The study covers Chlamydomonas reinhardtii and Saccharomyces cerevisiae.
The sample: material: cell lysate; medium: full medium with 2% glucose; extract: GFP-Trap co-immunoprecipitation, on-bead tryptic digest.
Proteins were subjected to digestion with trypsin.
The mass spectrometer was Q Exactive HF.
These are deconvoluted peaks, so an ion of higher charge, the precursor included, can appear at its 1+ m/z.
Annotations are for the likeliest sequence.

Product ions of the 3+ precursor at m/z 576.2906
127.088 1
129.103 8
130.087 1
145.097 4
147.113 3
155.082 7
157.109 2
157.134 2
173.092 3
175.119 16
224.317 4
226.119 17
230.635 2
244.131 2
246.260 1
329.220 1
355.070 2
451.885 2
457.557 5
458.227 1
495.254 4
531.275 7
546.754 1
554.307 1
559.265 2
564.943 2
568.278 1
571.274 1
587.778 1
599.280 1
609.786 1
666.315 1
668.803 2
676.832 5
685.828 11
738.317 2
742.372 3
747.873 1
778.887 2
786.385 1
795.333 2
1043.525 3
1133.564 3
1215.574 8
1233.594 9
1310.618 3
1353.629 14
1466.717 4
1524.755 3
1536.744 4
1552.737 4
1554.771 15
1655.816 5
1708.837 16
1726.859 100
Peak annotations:
m/z 145.10: a2
m/z 155.08: b2-H2O
m/z 157.11: y1-H2O
m/z 173.09: b2
m/z 175.12: y1
m/z 226.12: b3-H2O
m/z 230.64: y3 2+
m/z 244.13: b3
m/z 495.25: y12 3+
m/z 531.28: y8 2+
m/z 666.32: b7
m/z 676.83: y11-H2O 2+
m/z 685.83: y11 2+
m/z 742.37: y12 2+
m/z 786.39: y6-H2O
m/z 1043.53: y8-H2O
m/z 1215.57: y10-H2O
m/z 1233.59: y10
m/z 1353.63: y11-NH3
m/z 1466.72: y12-NH3
m/z 1524.76: a14
m/z 1536.74: y13-H2O
m/z 1552.74: b14
m/z 1554.77: y13
m/z 1655.82: y14
m/z 1726.86: precursor
Best hit: ATAIHGDRTQSERER, 99%
Modifications: none
Formula: C68H115N27O26
Precursor error: -0.4 ppm
Source protein: ATP-dependent RNA helicase DED1 (DED1, P06634)
Position in protein: 426-440
Precursor neutral mass: 1725.850 Da
Residues the ladder does not order: G6-D7, R8-E12, R13-E14